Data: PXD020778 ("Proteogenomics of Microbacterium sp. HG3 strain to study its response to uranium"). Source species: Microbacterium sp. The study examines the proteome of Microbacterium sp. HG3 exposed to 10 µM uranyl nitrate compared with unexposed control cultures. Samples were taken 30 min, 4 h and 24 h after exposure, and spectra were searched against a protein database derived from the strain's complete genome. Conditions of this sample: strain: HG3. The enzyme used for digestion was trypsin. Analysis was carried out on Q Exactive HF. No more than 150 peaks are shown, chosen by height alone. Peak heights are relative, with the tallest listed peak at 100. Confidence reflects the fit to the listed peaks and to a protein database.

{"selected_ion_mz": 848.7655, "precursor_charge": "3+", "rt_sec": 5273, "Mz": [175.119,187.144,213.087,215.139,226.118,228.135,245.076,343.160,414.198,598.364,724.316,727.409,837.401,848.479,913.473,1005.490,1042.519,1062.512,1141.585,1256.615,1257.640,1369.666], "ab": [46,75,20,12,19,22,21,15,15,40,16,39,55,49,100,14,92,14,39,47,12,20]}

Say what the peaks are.
y(1) = 175.119, y(6) = 598.364, y(7) = 727.409, y(9) = 913.473, y(10) = 1042.519, y(11) = 1141.585, y(12) = 1256.615, b(5) = 724.316, b(6) = 837.401, b(8) = 1005.490, b(9) = 1062.512, internal PAG = 226.118

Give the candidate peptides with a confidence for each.
- HRDWELPAGLLDVEGEEPLAAAR - 0.99

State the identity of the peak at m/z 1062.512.
The peak at m/z 1062.512 is the ion b(9), which here means the first 9 residues (HRDWELPAG), charge 1+.